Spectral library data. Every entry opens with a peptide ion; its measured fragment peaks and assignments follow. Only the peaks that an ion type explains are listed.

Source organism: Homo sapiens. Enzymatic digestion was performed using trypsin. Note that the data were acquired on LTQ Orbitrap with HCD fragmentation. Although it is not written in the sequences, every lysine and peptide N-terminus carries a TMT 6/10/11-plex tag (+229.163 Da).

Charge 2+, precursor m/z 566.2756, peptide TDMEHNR
110.071 100 Imm-H
112.087 8 Imm-R-NH3
158.092 11 y1-NH3
175.119 51 y1
230.170 39 cleaved tag
252.109 7 int. HN
267.110 4 int. EH
272.136 16 y2-NH3
289.162 8 y2
331.218 8 b1
409.194 13 y3-NH3
422.197 15 b5++
426.221 33 y3
446.245 58 b2
555.258 5 y4
557.271 5 prec-H2O++
557.764 7 prec-NH3++
577.287 22 b3
669.277 10 y5-NH3
678.338 25 a4
686.307 40 y5
706.327 69 b4
784.310 7 y6-NH3
801.330 9 y6
815.392 10 a5
843.390 6 b5
Assignment confidence: very high, 99%

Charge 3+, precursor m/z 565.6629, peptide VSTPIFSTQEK
120.081 100 Imm-F
161.092 2 int. ST-CO
171.076 5 int. ST-H2O
183.149 5 int. PI-CO
189.087 3 int. ST
207.113 4 int. FS-CO
211.144 3 int. PI
217.098 4 int. FS-H2O
230.114 5 int. TQ
230.170 36 cleaved tag
235.108 3 int. FS
258.109 1 int. QE
301.244 7 a1
308.187 10 y3-H2O++
329.239 12 b1
359.248 1 y1-NH3
376.276 42 y1
398.260 2 b2-H2O
416.271 14 b2
487.308 8 y2-H2O
489.323 9 a3
499.308 29 b3-H2O
505.319 37 y2
517.319 84 b3
586.376 2 a4
596.361 7 b4-H2O
614.370 3 b4
615.364 3 y3-H2O
616.351 14 y3-NH3
633.378 16 y3
699.461 21 a5
716.412 2 y4-H2O
727.456 46 b5
734.427 8 y4
821.457 10 y5
846.530 4 a6
874.525 6 b6
943.547 3 b7-H2O
968.525 3 y6
Assignment confidence: very high, 99%